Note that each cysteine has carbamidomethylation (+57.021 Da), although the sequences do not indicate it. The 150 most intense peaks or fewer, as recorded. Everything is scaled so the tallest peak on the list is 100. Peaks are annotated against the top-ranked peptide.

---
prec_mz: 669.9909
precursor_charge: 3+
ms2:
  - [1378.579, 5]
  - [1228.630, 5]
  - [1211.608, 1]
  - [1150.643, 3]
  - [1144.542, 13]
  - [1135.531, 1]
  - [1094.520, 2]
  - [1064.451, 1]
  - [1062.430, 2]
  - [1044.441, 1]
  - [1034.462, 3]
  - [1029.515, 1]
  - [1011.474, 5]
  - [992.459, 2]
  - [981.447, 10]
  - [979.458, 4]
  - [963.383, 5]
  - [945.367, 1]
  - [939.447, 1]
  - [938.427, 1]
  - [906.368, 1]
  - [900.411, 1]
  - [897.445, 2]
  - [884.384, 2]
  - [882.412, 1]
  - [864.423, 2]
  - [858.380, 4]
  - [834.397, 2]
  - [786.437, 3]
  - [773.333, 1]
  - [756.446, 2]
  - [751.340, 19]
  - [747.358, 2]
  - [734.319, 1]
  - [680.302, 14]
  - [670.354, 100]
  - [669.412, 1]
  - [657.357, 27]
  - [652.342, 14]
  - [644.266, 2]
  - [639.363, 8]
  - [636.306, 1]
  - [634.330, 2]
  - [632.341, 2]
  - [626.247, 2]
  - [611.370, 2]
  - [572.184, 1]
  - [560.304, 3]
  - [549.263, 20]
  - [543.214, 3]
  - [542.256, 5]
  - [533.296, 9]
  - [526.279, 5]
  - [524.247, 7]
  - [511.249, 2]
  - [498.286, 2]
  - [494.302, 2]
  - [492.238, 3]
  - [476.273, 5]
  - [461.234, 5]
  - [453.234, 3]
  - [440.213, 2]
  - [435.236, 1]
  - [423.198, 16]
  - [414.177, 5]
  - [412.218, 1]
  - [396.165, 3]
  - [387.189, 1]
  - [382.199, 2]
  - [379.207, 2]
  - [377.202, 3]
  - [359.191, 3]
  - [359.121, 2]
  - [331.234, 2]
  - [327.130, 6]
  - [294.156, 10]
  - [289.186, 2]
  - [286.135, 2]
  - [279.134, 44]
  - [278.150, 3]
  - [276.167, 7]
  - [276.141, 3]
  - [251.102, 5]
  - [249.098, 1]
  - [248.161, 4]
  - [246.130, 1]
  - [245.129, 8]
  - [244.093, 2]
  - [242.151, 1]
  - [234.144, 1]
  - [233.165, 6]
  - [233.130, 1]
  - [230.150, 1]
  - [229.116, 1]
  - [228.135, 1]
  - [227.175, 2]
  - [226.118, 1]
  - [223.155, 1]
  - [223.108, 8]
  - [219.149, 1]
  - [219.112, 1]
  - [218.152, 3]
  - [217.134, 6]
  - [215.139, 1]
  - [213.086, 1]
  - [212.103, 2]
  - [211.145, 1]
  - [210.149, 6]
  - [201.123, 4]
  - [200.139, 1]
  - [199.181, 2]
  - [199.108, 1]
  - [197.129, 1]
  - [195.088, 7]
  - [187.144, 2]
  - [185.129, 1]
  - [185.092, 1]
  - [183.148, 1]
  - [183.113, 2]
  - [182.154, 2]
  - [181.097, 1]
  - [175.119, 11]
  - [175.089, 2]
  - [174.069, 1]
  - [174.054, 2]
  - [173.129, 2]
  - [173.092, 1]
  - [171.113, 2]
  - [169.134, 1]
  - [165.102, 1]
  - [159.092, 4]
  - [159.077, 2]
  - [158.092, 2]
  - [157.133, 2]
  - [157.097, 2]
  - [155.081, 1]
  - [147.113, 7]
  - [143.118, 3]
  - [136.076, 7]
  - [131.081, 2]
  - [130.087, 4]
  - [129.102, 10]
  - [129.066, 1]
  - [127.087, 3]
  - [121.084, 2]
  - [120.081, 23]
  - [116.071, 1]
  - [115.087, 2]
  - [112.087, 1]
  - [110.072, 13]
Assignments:
y1 175.119
y2 276.167
y4 492.238
y5 549.263
y6 680.302
y7 751.340
y8 864.423
y9 979.458
b4 526.279
b5 639.363
b6 786.437
b8 1029.515
b9 1144.542
y1-NH3 158.092
y7-NH3 734.319
a2 233.165
a4 498.286
a5 611.370
QDD internal 359.121
LQH internal 379.207
H immonium 110.072
R-NH3 immonium 112.087
F immonium 120.081
F immonium isotope 121.084
Rank 1: FLQHIFQDDIAMGSETR
Conf.: confident, 99%
Modified residues: none | Monoisotopic mass: 2006.9520 Da | Precursor error: -0.6 ppm | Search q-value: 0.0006

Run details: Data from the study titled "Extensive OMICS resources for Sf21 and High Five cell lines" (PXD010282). Organisms in this study: Spodoptera frugiperda and Trichoplusia ni. Experimental condition: strain: Sf21; material: cells; extract: tryptic peptides, high pH reversed-phase prefractionated; method: MaxQuant Andromeda peak list, HCD FTMS. The proteins were cleaved with trypsin. Fragment peaks have been charge-reduced to 1+ wherever their charge could be determined.